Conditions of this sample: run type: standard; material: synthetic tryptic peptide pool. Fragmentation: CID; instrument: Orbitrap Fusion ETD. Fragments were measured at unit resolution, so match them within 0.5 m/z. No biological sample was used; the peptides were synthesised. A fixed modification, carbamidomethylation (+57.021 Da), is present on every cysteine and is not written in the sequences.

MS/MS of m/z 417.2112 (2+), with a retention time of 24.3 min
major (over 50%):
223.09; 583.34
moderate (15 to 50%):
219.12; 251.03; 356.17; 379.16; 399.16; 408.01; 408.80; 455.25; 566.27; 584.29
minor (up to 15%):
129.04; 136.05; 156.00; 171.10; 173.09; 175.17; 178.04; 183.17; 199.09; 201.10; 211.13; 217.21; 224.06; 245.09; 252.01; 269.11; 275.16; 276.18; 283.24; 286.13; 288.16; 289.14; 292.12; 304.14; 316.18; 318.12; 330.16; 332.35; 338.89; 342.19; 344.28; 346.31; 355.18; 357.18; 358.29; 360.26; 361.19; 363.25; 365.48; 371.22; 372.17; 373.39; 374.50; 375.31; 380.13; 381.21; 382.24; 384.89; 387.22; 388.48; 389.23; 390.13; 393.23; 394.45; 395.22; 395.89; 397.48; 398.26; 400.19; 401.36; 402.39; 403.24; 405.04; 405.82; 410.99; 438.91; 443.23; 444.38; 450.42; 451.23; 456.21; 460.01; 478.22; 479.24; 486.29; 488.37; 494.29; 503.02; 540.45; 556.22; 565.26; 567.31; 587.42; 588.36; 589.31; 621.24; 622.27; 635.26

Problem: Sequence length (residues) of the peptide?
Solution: A total of 7 residues.

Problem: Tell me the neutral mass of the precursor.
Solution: Take the m/z, subtract 1.00728, multiply what remains by 2, and you get 832.408 Da.

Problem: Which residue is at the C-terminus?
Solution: Histidine [H].

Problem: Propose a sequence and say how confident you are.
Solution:
#1 SYQVSLH: 99%

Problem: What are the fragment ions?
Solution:
m/z 156.00: y1+
m/z 269.11: y2+
m/z 356.17: y3+
m/z 455.25: y4+
m/z 583.34: y5+
m/z 292.12: y5++
m/z 251.03: b2+
m/z 379.16: b3+
m/z 478.22: b4+
m/z 219.12: y4-H2O++
m/z 566.27: y5-NH3+
m/z 223.09: a2+
m/z 408.01: precursor-H2O++
m/z 136.05: Imm-Y
m/z 357.18: y3+ M+1
m/z 380.13: b3+ M+1
m/z 456.21: y4+ M+1
m/z 479.24: b4+ M+1
m/z 567.31: y5-NH3+ M+1
m/z 584.29: y5+ M+1

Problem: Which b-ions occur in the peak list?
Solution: b2, b3 and b4.

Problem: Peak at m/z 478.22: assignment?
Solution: Ion: b4+. m/z: 478.22. Corresponds to the first 4 residues (SYQV), charge 1+.